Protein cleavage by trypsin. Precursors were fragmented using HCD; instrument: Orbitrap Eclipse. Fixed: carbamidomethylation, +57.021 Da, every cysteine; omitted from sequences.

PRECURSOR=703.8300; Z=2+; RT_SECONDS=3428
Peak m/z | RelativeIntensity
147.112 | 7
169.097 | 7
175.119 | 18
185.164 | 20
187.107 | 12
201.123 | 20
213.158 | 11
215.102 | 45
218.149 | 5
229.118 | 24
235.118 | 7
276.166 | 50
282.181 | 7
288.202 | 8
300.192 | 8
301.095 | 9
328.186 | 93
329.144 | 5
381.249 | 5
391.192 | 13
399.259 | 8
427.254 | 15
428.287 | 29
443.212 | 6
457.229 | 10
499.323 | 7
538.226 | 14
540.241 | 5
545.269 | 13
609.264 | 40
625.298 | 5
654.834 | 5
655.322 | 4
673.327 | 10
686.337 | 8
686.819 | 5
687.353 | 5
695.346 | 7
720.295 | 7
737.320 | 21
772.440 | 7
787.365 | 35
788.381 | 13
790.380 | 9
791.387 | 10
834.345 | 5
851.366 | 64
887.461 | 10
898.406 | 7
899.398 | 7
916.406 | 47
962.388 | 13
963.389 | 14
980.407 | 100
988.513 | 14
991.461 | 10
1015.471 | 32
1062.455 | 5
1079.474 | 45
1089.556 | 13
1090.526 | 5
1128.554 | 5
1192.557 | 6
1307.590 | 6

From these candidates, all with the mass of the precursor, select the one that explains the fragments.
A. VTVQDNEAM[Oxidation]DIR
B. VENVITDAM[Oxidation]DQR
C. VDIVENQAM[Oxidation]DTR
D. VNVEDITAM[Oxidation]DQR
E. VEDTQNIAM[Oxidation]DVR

The peptide is VDIVENQAM[Oxidation]DTR (C).

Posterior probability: 99%
Peaks accounted for:
175.119,y1+
185.164,internal IV-CO
187.107,a2+
201.123,internal DI-CO
213.158,internal IV
215.102,b2+
229.118,internal DI
276.166,y2+
300.192,a3+
328.186,b3+
391.192,y3+
399.259,a4+
427.254,b4+
457.229,internal DIVE
538.226,y4+
540.241,y9++
545.269,y5-CH4SO+
609.264,y5+
673.327,y6-CH4SO+
720.295,y6-NH3+
737.320,y6+
787.365,y7-CH4SO+
834.345,y7-NH3+
851.366,y7+
916.406,y8-CH4SO+
962.388,y8-H2O+
963.389,y8-NH3+
980.407,y8+
1015.471,y9-CH4SO+
1062.455,y9-NH3+
1079.474,y9+
1128.554,y10-CH4SO+
1192.557,y10+
1307.590,y11+